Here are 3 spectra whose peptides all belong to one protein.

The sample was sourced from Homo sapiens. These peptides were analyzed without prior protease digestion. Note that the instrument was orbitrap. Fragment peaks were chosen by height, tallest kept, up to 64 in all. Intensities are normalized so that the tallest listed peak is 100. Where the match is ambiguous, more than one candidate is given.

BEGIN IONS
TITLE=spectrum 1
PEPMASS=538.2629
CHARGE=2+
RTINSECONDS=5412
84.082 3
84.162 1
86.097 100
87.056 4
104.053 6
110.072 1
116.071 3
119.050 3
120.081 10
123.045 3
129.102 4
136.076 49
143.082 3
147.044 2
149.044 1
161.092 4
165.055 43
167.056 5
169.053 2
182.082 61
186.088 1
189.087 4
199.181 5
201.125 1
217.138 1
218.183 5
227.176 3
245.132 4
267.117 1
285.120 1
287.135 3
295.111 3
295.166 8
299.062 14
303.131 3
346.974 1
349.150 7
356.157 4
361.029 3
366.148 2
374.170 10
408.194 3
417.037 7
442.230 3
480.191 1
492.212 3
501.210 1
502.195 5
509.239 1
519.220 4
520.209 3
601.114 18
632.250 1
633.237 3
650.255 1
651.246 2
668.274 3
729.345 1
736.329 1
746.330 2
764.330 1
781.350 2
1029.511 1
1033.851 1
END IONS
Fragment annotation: 182.082 is y1, 295.166 is y2, 189.087 is b2, 303.131 is b3, 374.170 is b4, 668.274 is b6, 781.350 is b7, 285.120 is b3-H2O, 356.157 is b4-H2O, 519.220 is b5-H2O, 520.209 is b5-NH3, 651.246 is b6-NH3, 764.330 is b7-NH3, 161.092 is a2, 186.088 is int(NA), 199.181 is int(LI-CO), 217.138 is int(ML-CO), 227.176 is int(LI), 245.132 is int(ML), 267.117 is int(YM-CO), 287.135 is int(TNA), 295.111 is int(YM), 349.150 is int(NAY), 366.148 is int(AYM), 408.194 is int(YML), 480.191 is int(NAYM), 86.097 is immonium L/I, 87.056 is immonium N, 104.053 is immonium M, 136.076 is immonium Y
Candidate sequences: {"STNAYMLIY": 0.99}

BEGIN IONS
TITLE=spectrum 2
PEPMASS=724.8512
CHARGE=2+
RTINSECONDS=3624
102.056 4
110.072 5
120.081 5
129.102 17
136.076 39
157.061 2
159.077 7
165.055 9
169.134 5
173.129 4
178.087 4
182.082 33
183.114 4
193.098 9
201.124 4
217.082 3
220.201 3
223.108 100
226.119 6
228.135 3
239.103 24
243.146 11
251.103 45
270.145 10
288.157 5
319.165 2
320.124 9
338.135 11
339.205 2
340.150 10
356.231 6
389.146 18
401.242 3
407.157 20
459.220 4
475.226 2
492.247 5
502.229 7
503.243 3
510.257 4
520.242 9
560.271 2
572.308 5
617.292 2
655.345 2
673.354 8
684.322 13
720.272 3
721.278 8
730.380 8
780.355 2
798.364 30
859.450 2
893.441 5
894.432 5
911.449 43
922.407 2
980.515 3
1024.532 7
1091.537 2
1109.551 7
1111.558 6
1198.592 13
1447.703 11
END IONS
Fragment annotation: 182.082 is y1, 239.103 is y2, 340.150 is y3, 684.322 is y6, 798.364 is y7, 911.449 is y8, 1024.532 is y9, 1111.558 is y10, 1198.592 is y11, 251.103 is b2, 338.135 is b3, 1109.551 is b10, 780.355 is y7-H2O, 893.441 is y8-H2O, 320.124 is b3-H2O, 407.157 is b4-H2O, 520.242 is b5-H2O, 1091.537 is b10-H2O, 223.108 is a2, 159.077 is int(TG), 173.129 is int(SI-CO), 183.114 is int(SI-H2O), 201.124 is int(SI), 217.082 is int(SE), 228.135 is int(LN), 243.146 is int(NK), 270.145 is int(SSI-H2O), 288.157 is int(SSI), 356.231 is int(LNK), 401.242 is int(SSIL), 459.220 is int(NKSE), 102.056 is immonium E, 136.076 is immonium Y
Candidate sequences: {"SYSSILNKSETGY": 0.99}

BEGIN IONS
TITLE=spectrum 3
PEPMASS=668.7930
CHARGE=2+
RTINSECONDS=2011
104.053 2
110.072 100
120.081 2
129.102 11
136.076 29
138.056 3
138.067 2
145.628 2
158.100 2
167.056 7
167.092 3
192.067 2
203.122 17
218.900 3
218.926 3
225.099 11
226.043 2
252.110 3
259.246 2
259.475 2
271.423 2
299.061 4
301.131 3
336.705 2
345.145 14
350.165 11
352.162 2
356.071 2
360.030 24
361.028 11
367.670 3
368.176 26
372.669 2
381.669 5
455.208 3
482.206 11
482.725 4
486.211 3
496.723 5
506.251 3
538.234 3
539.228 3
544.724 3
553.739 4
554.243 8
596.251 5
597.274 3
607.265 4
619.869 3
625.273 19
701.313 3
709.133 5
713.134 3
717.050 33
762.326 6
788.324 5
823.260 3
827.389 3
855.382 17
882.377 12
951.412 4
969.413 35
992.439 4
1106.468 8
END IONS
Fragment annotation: 345.145 is y2, 482.206 is y3, 539.228 is y4, 596.251 is y5, 882.377 is y9, 969.413 is y10, 1106.468 is y11, 553.739 is y11++, 368.176 is b3, 455.208 is b4, 855.382 is b10, 992.439 is b11, 496.723 is b11++, 350.165 is b3-H2O, 203.122 is a2, 827.389 is a10, 225.099 is int(HS), 252.110 is int(GGH), 301.131 is int(HY), 104.053 is immonium M, 110.072 is immonium H, 136.076 is immonium Y
Candidate sequences: {"MVHSGSAAGGHYY": 0.99}

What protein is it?
Ubiquitin carboxyl-terminal hydrolase 47 (USP47, Q96K76).

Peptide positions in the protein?
SYSSILNKSETGY (175-187), MVHSGSAAGGHYY (493-505), STNAYMLIY (553-561).

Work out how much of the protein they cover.
Coverage: 35 of 1375 residues, 3%.